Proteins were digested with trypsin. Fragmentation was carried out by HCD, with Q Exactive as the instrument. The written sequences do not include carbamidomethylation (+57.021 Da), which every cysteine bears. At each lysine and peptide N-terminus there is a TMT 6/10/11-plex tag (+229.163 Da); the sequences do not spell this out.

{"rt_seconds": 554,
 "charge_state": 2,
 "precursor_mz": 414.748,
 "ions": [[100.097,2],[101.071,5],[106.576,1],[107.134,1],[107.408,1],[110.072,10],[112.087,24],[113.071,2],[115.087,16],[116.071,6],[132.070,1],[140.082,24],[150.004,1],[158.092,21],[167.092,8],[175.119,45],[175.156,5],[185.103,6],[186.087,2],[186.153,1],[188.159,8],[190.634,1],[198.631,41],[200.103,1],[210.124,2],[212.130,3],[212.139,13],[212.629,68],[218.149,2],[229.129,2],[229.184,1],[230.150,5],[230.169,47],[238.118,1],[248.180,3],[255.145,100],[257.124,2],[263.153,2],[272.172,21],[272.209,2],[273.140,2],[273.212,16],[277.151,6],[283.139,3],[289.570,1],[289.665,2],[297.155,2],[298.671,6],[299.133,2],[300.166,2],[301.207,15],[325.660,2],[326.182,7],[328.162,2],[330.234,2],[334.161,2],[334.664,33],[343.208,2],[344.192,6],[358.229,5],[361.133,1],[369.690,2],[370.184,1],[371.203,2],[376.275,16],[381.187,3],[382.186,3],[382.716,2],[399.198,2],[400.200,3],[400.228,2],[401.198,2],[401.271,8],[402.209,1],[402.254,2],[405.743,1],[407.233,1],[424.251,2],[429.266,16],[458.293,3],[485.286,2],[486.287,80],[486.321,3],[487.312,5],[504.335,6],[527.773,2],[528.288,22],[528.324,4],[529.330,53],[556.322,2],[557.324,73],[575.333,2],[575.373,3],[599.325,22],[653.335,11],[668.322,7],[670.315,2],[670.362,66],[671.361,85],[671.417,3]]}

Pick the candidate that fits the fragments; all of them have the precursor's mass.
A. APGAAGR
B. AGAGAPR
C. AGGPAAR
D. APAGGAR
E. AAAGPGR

Choice B (AGAGAPR).

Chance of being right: 99%
Interpreted peaks: 112.087 immonium R-NH3; 158.092 y1-NH3; 175.119 y1; 186.087 int GAG; 200.103 int AGA; 230.169 cleaved tag; 255.145 y2-NH3; 257.124 int GAGA; 272.172 y2; 273.212 a1; 297.155 int AGAP; 301.207 b1; 326.182 y3-NH3; 330.234 a2; 343.208 y3; 358.229 b2; 400.228 y4; 401.271 a3; 405.743 precursor-H2O²⁺; 429.266 b3; 458.293 a4; 486.287 b4; 528.288 y6; 529.330 a5; 557.324 b5